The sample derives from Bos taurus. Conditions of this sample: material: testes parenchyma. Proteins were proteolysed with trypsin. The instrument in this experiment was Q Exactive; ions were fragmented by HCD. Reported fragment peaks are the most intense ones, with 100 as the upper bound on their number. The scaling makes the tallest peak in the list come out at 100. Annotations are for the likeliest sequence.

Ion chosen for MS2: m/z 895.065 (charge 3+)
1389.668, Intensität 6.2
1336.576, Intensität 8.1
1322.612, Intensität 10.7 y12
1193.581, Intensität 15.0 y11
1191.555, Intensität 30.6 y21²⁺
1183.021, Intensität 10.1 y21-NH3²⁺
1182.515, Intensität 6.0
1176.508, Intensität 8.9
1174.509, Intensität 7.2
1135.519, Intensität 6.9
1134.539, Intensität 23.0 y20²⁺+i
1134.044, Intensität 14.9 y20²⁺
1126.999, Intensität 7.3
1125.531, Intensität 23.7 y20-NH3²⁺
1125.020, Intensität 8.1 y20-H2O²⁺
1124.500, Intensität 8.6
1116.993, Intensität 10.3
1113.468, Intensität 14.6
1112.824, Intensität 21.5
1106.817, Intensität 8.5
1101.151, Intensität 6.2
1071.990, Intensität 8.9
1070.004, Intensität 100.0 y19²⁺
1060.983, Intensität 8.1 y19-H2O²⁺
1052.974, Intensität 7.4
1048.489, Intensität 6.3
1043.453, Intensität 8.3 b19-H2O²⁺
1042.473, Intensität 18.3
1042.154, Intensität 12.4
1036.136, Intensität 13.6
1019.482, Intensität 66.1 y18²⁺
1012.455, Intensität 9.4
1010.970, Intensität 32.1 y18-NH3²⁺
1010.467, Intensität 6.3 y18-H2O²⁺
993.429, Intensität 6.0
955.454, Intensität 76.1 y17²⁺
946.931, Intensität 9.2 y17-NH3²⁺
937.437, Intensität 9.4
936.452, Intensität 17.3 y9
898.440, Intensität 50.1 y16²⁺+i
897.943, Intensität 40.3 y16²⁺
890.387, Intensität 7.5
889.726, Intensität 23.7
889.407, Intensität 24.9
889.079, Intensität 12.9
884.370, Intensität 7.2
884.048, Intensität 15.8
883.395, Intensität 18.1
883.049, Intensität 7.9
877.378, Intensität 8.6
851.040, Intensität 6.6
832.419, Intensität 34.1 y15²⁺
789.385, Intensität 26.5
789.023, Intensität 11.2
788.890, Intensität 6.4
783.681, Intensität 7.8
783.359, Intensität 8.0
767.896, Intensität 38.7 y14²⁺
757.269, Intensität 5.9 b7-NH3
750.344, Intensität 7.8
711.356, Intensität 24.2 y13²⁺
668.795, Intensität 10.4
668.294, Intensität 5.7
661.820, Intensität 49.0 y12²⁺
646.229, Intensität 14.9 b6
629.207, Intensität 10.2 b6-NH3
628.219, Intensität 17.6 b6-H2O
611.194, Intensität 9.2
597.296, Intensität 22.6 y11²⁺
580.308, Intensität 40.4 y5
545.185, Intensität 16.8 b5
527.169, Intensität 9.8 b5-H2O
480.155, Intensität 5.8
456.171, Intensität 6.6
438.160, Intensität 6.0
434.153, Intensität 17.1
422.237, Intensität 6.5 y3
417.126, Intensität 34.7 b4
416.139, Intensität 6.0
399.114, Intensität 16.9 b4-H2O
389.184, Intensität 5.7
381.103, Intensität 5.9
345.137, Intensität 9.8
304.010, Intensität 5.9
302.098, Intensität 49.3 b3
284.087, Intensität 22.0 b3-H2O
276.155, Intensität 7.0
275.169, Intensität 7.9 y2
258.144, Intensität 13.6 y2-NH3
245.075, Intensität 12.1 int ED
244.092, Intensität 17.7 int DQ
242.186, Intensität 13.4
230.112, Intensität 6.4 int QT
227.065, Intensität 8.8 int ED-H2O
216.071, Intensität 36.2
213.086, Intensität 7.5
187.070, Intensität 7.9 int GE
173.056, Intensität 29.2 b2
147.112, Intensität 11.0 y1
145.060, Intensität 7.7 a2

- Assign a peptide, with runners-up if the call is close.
  * DGEDQTQDMELVETRPSGDGTFQK [very strong]

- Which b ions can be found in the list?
  b2, b3, b4, b5 and b6.

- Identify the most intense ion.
  mz=1070.004; ion=y19²⁺; description=the last 19 residues (TQDMELVETRPSGDGTFQK), charge 2+